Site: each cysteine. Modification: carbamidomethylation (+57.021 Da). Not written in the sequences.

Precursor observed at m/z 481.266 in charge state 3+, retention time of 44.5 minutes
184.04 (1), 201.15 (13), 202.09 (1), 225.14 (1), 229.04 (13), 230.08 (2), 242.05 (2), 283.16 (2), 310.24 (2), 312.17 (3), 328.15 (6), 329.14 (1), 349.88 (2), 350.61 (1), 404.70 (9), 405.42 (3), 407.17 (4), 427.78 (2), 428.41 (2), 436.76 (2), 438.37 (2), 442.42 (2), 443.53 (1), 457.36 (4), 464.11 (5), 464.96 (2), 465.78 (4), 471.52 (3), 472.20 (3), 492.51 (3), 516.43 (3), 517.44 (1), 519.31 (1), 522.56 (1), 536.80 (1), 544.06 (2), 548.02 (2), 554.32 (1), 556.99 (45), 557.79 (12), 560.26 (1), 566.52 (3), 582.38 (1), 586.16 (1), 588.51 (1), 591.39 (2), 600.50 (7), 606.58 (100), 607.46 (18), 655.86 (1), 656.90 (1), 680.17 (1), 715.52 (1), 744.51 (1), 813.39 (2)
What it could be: {"HGVYIQDLDLLR": 0.90}
Monoisotopic mass: 1440.7725 Da | Intensity explained: 12% | Residues the ladder does not order: H1-Y4, I5-D7, L10-R12
Explained peaks: y3^2+ (201.15); b4^2+ (229.04); b7^2+ (407.17); y7-H2O^2+ (427.78); b4 (457.36); y4 (516.43)

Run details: The sample was sourced from Trypanosoma brucei brucei TREU927. Recorded for this sample: strain: TREU927; material: affinity-purified mitoribosomal small subunit assembly intermediate. Digestion was done with trypsin. Measured on LTQ Orbitrap Elite. Fragment tolerance: 0.5 m/z.